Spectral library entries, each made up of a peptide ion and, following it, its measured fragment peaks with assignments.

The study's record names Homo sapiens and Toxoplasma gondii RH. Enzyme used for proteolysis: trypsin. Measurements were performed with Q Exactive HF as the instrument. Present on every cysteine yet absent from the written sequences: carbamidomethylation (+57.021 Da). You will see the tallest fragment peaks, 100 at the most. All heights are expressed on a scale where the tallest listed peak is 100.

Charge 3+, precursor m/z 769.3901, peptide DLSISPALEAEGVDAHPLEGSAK
[120.081, 4.3]
[129.103, 2.7] y1-H2O
[136.076, 3.5]
[169.097, 3.2] int PA
[173.129, 2.7]
[175.119, 4.2]
[201.124, 17.0] a2
[229.118, 8.8] b2
[233.132, 3.3]
[243.133, 2.2] int LE
[256.130, 6.9] int SPA
[261.127, 3.7]
[282.181, 5.1] int PAL
[284.124, 5.5]
[288.157, 4.1] a3
[298.140, 14.1] b3-H2O
[314.171, 3.0] int ALE
[316.151, 8.4] b3
[360.196, 5.4]
[362.205, 5.1] y4
[369.216, 3.9] int ISPA
[383.230, 2.4]
[387.135, 2.2]
[402.246, 3.7]
[411.225, 15.0] b4-H2O
[454.234, 4.9]
[480.230, 4.6]
[482.262, 6.0] int PALEA
[486.194, 2.5]
[491.248, 4.2] y5
[498.253, 6.8] b5-H2O
[506.285, 2.2]
[526.249, 2.7]
[531.286, 3.8]
[546.211, 2.3]
[567.310, 2.7]
[573.289, 2.5]
[578.291, 9.2]
[585.266, 3.9]
[590.803, 6.1] y12(2+)
[596.290, 6.5]
[610.300, 12.4]
[620.284, 2.2]
[624.289, 4.7]
[634.319, 4.0]
[641.314, 2.4]
[644.305, 2.9]
[655.322, 4.9] y13(2+)
[682.286, 11.2]
[683.389, 3.3]
[690.846, 9.9] y14(2+)
[694.356, 30.2]
[701.386, 81.3] y7
[715.379, 2.7]
[727.411, 4.9]
[736.381, 11.2]
[746.364, 10.8] y15-H2O(2+)
[749.359, 4.0]
[755.360, 9.4] y15(2+)
[760.357, 3.6]
[763.379, 3.8] prec-H2O(3+)
[771.383, 12.9]
[778.385, 7.4]
[782.366, 8.4]
[788.369, 3.7]
[795.370, 18.5]
[811.905, 14.8] y16(2+)
[820.415, 12.6]
[823.392, 39.2]
[830.390, 4.6]
[836.410, 5.6]
[838.435, 18.2] y8
[847.422, 6.0] y17(2+)
[864.417, 4.8]
[876.417, 6.2]
[882.440, 5.0]
[887.449, 6.2] y18-NH3(2+)
[890.439, 9.7]
[895.947, 19.7] y18(2+)
[909.476, 35.7] y9
[922.434, 7.0]
[936.476, 35.7]
[939.465, 21.1] y19(2+)
[949.423, 8.6]
[955.517, 6.9]
[999.579, 7.4]
[1024.506, 42.7] y10
[1028.507, 16.1]
[1039.495, 27.3]
[1046.459, 14.3]
[1065.494, 25.8]
[1090.523, 23.1]
[1110.537, 29.7]
[1122.549, 55.2]
[1177.545, 35.5]
[1180.594, 82.2] y12
[1219.603, 100.0]
[1309.627, 47.4] y13
[1380.682, 76.1] y14
[1509.713, 45.3] y15
ID confidence: 99%

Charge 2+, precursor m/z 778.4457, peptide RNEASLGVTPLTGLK
[120.081, 3.4]
[129.103, 5.2] y1-H2O
[136.076, 6.2]
[147.113, 5.4] y1
[159.082, 4.4]
[173.129, 4.4]
[175.120, 9.4]
[187.071, 3.7]
[215.139, 2.9]
[228.135, 4.1]
[263.139, 23.4]
[273.121, 2.9]
[294.171, 9.5]
[301.115, 31.6]
[309.158, 2.7]
[311.172, 5.1]
[312.157, 4.8]
[317.219, 6.0] y3
[329.184, 5.8] int ASLG
[351.205, 3.4]
[357.139, 5.6]
[364.186, 11.5]
[365.176, 3.3]
[384.151, 2.7]
[386.205, 13.4]
[387.135, 6.1]
[402.164, 6.2] int NEAS
[405.193, 3.8]
[409.174, 3.4]
[414.198, 17.5]
[418.268, 12.5] y4
[427.184, 2.8]
[452.214, 4.6]
[455.743, 6.5] b9-H2O(2+)
[464.745, 7.9] b9(2+)
[470.222, 12.9]
[480.210, 8.5]
[482.305, 3.4]
[487.250, 4.8]
[489.224, 5.5]
[492.244, 4.6]
[498.222, 20.0]
[500.260, 2.8]
[504.258, 5.8] b10-H2O(2+)
[515.246, 25.1]
[521.254, 7.2]
[528.277, 6.0]
[550.268, 4.5]
[579.297, 22.0]
[586.770, 5.2]
[617.336, 4.0]
[620.330, 3.6] b12(2+)
[628.411, 24.1] y6
[642.297, 6.0]
[648.333, 11.7]
[663.294, 5.9]
[671.328, 13.1]
[681.321, 10.6]
[697.300, 4.0]
[711.329, 4.7] b7-NH3
[720.346, 6.4]
[728.369, 11.9] b7
[742.373, 16.2]
[759.386, 12.5]
[761.393, 8.2]
[768.904, 43.6]
[790.453, 8.3]
[795.398, 15.1]
[799.447, 8.1] a8
[806.390, 15.5]
[815.367, 14.1]
[827.445, 39.9] b8
[830.438, 6.4]
[835.347, 7.1]
[857.409, 8.9]
[863.407, 7.8]
[884.472, 30.1]
[894.461, 18.9]
[900.494, 36.2] a9
[910.474, 27.9] b9-H2O
[921.410, 30.3]
[928.487, 100.0] b9
[934.455, 16.6]
[970.505, 9.8]
[981.494, 31.9]
[1002.474, 29.3]
[1005.510, 9.1]
[1016.536, 8.9]
[1035.482, 26.5]
[1052.537, 21.8]
[1080.429, 17.7]
[1110.619, 41.2]
[1138.609, 45.0] b11
[1140.583, 17.6]
[1151.605, 32.5]
[1211.671, 15.3]
[1227.511, 32.7]
[1234.643, 25.4]
[1296.685, 53.4] b13
[1381.789, 23.7] y14-H2O
ID confidence: 99%